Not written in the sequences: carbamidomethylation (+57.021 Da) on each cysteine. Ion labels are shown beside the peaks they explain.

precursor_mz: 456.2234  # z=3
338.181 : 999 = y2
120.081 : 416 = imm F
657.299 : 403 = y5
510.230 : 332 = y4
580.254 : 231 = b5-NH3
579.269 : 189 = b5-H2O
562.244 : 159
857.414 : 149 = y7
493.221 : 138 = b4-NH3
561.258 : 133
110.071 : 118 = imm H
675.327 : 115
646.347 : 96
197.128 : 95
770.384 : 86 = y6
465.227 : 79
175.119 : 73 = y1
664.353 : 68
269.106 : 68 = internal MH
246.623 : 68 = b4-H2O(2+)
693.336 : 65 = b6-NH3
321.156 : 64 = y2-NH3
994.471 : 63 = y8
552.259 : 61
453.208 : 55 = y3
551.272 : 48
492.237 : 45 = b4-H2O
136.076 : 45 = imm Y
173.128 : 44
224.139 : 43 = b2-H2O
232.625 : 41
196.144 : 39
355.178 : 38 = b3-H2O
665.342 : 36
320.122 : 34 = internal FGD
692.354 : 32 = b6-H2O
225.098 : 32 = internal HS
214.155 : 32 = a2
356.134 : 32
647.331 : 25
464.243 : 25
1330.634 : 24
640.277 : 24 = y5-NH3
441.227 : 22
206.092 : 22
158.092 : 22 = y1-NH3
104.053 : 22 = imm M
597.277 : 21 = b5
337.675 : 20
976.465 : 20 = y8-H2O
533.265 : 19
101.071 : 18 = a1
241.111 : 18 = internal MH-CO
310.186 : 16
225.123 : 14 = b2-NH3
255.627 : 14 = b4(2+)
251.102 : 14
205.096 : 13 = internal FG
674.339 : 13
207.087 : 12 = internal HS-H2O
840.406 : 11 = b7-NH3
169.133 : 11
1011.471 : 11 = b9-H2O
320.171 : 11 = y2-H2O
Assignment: QLMHSLFGDYR (confident)
PTMs: none | Precursor neutral mass: 1365.648 Da | Order not fixed by the main ion series: Q1-M3

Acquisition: Digested with trypsin. Mass spectrometer used: Orbitrap Fusion Lumos.